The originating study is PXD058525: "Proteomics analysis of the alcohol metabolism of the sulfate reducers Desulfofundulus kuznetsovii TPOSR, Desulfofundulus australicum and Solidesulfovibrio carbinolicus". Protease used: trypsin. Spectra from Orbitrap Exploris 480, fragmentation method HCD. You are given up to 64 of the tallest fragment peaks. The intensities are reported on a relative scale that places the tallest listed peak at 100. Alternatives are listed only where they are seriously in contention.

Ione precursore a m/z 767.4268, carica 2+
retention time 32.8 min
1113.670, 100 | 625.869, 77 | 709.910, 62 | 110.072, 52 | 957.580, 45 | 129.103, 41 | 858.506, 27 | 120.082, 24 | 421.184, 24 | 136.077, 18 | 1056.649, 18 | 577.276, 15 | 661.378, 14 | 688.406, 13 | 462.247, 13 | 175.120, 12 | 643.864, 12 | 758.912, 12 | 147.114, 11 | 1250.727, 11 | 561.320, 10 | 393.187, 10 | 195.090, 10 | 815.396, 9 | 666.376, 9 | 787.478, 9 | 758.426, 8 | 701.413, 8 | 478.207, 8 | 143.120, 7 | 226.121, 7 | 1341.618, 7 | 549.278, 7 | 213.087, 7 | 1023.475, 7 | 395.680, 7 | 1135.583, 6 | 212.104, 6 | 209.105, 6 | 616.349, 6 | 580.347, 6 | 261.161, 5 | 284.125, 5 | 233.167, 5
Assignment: DPAHGVVAVTEGILR [0.99]
Elemental formula: C67H112N20O21 | Monoisotopic mass: 1532.8311 Da | Precursor error: +5.2 ppm | Matched intensity: 74% | Cleavages seen: 10 of 14 | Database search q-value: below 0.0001 | From protein: Protease HtpX homolog (htpX, A0A4P6HRL3) | Measured neutral mass: 1532.839 Da | Stretches of unproven order: T10-L14
Fragment annotation:
1113.670, 100 y11 | 625.869, 77 y12++ | 709.910, 62 y14++ | 110.072, 52 immonium H | 957.580, 45 y9 | 129.103, 41 none | 858.506, 27 y8 | 120.082, 24 none | 421.184, 24 b4 | 136.077, 18 none | 1056.649, 18 y10 | 577.276, 15 b6 | 661.378, 14 y13++ | 688.406, 13 y6 | 462.247, 13 internal-PAHGV | 175.120, 12 y1 | 643.864, 12 none | 758.912, 12 precursor-NH3++ | 147.114, 11 none | 1250.727, 11 y12 | 561.320, 10 internal-PAHGVV | 393.187, 10 a4 | 195.090, 10 internal-HG | 815.396, 9 none | 666.376, 9 none | 787.478, 9 y7 | 758.426, 8 precursor-H2O++ | 701.413, 8 none | 478.207, 8 b5 | 143.120, 7 none | 226.121, 7 none | 1341.618, 7 none | 549.278, 7 a6 | 213.087, 7 b2 | 1023.475, 7 none | 395.680, 7 none | 1135.583, 6 none | 212.104, 6 none | 209.105, 6 internal-AH | 616.349, 6 none | 580.347, 6 none | 261.161, 5 none | 284.125, 5 b3 | 233.167, 5 none